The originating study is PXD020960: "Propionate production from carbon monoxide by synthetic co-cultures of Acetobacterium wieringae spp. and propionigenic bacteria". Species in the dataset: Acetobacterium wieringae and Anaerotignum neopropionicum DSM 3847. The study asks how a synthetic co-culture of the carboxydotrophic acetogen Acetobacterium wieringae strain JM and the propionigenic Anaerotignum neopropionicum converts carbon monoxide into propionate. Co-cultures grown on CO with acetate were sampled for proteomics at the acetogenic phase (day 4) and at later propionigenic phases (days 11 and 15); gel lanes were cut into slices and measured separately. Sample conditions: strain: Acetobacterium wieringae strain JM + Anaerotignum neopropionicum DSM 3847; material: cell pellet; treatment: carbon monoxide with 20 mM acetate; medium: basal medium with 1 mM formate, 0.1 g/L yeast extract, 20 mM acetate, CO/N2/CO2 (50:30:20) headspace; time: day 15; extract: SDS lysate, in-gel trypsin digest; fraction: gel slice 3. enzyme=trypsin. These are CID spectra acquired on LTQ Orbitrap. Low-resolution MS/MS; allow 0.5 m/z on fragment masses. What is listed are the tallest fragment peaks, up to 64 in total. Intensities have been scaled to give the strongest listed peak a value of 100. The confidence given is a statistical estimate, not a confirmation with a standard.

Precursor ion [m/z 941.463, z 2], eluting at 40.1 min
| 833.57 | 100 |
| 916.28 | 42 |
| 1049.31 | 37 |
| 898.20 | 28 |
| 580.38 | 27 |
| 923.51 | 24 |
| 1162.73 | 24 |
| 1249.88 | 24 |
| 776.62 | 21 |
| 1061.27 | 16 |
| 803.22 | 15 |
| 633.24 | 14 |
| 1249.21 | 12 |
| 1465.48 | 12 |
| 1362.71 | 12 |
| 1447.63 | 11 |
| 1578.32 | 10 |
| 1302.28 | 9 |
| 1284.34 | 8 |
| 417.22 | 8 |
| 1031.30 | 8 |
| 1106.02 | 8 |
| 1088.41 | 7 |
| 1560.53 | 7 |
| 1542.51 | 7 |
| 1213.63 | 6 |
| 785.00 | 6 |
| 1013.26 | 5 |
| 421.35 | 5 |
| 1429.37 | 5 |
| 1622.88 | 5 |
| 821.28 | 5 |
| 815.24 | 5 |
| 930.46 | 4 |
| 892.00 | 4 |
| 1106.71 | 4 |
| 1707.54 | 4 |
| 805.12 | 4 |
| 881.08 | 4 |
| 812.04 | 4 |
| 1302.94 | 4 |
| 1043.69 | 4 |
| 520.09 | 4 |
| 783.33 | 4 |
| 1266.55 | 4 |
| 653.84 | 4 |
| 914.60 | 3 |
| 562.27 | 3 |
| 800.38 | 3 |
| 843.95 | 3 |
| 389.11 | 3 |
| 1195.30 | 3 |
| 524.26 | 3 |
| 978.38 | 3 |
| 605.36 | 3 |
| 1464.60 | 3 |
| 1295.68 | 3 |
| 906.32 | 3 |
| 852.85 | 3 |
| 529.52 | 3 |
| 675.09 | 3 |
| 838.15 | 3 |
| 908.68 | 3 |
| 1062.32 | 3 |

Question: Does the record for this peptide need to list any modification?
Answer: Yes, record carbamidomethylation on C2.

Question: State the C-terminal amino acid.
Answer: The residue is arginine (R).

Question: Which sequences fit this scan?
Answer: {"VC(+57.02)EMLSTLDGPVYIER": "99%"}

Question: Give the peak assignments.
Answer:
833.57,y7
916.28,b8-18
1049.31,b9
580.38,y4
1162.73,y10
1249.88,y11
776.62,y6
1061.27,y9
803.22,b7-18
633.24,b5
1465.48,b13
1362.71,y12
1447.63,b13-18
1302.28,b12
417.22,y3
1031.30,b9-18
1088.41,b10-18
1622.88,y14
821.28,b7
930.46,y8-18
892.00,y15(2+)
812.04,y14(2+)
520.09,b4
562.27,y4-18
389.11,b3
605.36,a5
1062.32,y9 13C

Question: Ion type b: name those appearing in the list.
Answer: b3, b4, b5, b7, b9, b12 and b13.

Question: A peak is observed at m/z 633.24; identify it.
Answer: Peak at m/z 633.24, assigned b5: the first 5 residues (VCEML), charge 1+.

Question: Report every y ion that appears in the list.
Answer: y3, y4, y6, y7, y9, y10, y11, y12, y14 and y15.

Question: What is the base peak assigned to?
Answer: Identity of m/z 833.57: y7 - the last 7 residues (GPVYIER), charge 1+.